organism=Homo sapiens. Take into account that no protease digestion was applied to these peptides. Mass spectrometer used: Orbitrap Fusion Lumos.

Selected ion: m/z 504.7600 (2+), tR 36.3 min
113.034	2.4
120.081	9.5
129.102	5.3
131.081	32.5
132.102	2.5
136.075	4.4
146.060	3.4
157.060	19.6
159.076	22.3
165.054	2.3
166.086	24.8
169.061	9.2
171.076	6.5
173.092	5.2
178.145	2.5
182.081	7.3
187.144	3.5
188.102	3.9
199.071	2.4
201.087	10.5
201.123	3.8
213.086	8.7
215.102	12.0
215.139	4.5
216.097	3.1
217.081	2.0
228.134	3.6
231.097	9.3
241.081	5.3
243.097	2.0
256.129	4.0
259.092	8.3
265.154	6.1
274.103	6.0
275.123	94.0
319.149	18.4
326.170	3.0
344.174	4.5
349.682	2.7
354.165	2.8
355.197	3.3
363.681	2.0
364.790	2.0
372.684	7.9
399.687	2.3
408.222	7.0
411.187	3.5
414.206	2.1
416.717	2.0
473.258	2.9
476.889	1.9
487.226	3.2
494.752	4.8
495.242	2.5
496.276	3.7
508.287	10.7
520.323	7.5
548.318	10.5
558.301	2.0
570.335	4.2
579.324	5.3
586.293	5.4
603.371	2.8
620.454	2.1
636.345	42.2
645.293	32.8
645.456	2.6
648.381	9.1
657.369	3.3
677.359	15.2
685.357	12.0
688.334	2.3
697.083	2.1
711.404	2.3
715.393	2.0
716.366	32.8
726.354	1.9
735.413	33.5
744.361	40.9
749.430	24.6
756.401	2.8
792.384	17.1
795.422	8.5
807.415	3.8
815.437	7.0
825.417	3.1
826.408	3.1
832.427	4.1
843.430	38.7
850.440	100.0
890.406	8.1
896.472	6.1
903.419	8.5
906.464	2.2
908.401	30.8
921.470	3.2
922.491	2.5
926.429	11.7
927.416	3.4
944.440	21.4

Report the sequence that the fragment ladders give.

Precursor m/z 504.7600, charge 2+, neutral mass 1007.505 Da.

The y ions, taken from the C-terminus, build up from water plus a proton (19.018):
y1 166.086: +147.068 = F
y2 265.154: +99.068 = V
y4 520.323: +255.169 = possibly R + V (order not shown)
y5 648.381: +128.058 = Q
y6 735.413: +87.032 = S
y7 850.440: +115.027 = D
y8 921.470: +71.030 = A
MH+ - last y ion: 87.04 = S

The b series is read from the N-terminus and starts from a proton (1.007):
b2 159.076: +158.069 = possibly A + S, or G + T (order not shown)
b3 274.103: +115.027 = D
b? 645.293: +371.190 = a gap (residues unknown)
b? 744.361: +99.068 = V
b? 843.430: +99.069 = V
Between the last b ion and the whole peptide (MH+ - H2O): 147.07 = F

Between the cleavages of b 645.293 and y 520.323, by the precursor mass: 156.10 = R

The assignment is SADSQRVVF, and calculation gives its mass as 1007.504 Da.

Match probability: 0.99
Explained peaks: 166.086 -> y1 | 265.154 -> y2 | 520.323 -> y4 | 648.381 -> y5 | 735.413 -> y6 | 850.440 -> y7 | 921.470 -> y8 | 159.076 -> b2 | 274.103 -> b3 | 645.293 -> b6 | 744.361 -> b7 | 372.684 -> b7^2+ | 843.430 -> b8 | 832.427 -> y7-H2O | 416.717 -> y7-H2O^2+ | 726.354 -> b7-H2O | 363.681 -> b7-H2O^2+ | 825.417 -> b8-H2O | 826.408 -> b8-NH3 | 131.081 -> a2 | 716.366 -> a7 | 815.437 -> a8 | 487.226 -> int. DSQR | 120.081 -> immonium F